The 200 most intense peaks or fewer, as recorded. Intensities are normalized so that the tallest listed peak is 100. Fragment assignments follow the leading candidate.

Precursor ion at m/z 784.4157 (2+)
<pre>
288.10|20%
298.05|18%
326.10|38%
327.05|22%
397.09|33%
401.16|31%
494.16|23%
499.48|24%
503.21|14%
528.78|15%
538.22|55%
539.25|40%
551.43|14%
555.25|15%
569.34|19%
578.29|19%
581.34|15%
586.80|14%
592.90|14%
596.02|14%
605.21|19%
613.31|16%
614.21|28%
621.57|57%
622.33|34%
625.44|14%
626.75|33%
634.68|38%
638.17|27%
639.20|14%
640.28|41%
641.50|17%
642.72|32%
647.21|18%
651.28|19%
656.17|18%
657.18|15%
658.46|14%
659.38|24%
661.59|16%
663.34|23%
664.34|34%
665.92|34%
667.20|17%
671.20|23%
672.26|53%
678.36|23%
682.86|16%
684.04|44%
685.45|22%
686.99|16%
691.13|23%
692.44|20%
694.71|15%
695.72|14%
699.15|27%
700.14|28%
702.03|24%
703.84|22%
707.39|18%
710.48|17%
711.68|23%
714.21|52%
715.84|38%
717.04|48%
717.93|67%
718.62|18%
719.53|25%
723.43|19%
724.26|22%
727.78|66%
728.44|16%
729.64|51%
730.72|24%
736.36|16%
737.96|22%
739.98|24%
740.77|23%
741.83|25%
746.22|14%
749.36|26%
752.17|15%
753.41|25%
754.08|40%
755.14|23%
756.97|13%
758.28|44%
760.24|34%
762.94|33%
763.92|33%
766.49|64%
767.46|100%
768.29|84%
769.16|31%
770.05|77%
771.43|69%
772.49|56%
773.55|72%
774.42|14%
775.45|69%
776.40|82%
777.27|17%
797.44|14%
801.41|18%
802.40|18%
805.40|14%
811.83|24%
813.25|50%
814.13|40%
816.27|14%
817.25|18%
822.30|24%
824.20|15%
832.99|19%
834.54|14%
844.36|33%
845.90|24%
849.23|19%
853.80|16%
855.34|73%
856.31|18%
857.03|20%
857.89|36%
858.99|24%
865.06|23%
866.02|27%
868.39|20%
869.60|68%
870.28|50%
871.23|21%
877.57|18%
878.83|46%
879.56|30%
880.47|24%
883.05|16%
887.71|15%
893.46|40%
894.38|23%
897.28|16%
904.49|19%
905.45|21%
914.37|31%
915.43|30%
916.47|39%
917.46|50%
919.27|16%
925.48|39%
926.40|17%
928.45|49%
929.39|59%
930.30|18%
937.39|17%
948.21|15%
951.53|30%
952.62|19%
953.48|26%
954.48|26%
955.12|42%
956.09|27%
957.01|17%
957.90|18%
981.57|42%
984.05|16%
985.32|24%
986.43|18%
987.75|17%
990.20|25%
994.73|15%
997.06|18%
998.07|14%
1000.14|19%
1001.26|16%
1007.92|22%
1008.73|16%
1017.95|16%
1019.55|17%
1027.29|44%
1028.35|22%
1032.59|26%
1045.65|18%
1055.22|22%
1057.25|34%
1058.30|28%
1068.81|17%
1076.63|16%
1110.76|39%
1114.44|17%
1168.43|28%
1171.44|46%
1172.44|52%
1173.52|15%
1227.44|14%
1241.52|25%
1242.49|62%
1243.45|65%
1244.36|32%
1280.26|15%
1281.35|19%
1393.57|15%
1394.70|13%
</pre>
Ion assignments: 288.10 -> y2 +LR, 401.16 -> y3 +I, 538.22 -> y4 +H, 813.25 -> y6 +FQ, 928.45 -> y7 +D, 1057.25 -> y8 +E, 1171.44 -> y9 +N, 1242.49 -> y10 +A, 727.78 -> y12^2+ +LV, 326.10 -> b3 +[+42.0106]-ALV, 397.09 -> b4 +A, 640.28 -> b6 +NE, 1393.57 -> b12, 494.16 -> b5-NH3, 298.05 -> a3, 775.45 -> parent-H2O^2+, 1058.30 -> y8 isotope, 1394.70 -> b12 isotope
Proposed sequence: [+42.0106]-ALVANEDFQHILR
ID confidence: 0.99
Calculated mass: 1566.8154 Da | Share of listed intensity explained: 12% | Bond coverage: 10 of 12 | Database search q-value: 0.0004 | Observed mass: 1566.817 Da

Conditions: The protein sample was treated with trypsin for digestion. MS/MS fragmentation: CID. MS2 resolution: low (0.5 m/z tolerance).